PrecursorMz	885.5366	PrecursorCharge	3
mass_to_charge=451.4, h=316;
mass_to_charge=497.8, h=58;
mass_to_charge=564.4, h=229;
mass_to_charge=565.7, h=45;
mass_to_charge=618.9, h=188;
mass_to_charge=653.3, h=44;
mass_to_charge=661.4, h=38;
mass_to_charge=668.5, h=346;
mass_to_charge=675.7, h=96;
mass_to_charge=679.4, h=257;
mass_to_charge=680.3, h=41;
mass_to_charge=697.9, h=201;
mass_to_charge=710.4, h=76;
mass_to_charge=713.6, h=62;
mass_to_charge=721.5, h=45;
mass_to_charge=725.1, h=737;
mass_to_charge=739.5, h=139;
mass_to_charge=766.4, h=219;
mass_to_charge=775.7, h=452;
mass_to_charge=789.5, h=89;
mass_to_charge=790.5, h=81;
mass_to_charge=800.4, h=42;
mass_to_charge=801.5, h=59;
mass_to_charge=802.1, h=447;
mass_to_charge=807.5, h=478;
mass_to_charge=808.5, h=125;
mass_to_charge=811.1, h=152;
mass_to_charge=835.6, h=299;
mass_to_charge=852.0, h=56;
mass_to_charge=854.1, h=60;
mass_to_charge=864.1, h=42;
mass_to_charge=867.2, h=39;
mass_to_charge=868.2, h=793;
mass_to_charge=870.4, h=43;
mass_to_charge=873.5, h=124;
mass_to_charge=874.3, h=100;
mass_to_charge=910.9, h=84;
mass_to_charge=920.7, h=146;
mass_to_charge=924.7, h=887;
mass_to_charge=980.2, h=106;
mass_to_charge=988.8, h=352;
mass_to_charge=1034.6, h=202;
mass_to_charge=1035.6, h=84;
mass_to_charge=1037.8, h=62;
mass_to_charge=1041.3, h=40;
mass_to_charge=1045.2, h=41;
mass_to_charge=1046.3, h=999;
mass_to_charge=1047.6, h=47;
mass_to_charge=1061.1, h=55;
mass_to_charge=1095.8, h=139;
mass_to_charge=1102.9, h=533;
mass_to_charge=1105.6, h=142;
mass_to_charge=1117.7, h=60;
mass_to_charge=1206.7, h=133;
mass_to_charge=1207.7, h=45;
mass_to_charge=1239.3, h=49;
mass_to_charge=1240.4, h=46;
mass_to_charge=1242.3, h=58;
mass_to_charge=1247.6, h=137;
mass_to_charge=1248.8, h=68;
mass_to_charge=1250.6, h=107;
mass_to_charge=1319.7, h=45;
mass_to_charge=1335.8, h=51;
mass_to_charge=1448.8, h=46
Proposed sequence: (+304.21)-K(+304.21)QELEVLTANIQDLK(+304.21)
Probability: 0.99
Precursor error: +1.6 ppm; Bonds covered: 11 of 14; Protein match: Kinetochore protein Spc25 (SPC25, Q9HBM1); Location: 93-107; Protein's organism: Homo sapiens; Neutral mass: 2653.588 Da
Identified fragments: 451.4 y1 | 564.4 y2 | 679.4 y3 | 807.5 y4 | 920.7 y5 | 1034.6 y6 | 1105.6 y7 | 1206.7 y8 | 1319.7 y9 | 497.8 b3^2+ | 618.9 b5^2+ | 1335.8 b6 | 668.5 b6^2+ | 1448.8 b7 | 725.1 b7^2+ | 775.7 b8^2+ | 811.1 b9^2+ | 868.2 b10^2+ | 924.7 b11^2+ | 988.8 b12^2+ | 1046.3 b13^2+ | 1102.9 b14^2+ | 661.4 y3-H2O | 789.5 y4-H2O | 802.1 b9-H2O^2+ | 680.3 y3 13C | 808.5 y4 13C | 1035.6 y6 13C | 1207.7 y8 13C

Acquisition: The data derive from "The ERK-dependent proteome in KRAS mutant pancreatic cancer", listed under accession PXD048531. Species sampled: Homo sapiens. Peptides were produced with trypsin as the protease. The spectra come from Orbitrap Fusion Lumos, and fragmentation was by CID. Fragment tolerance: 0.5 m/z.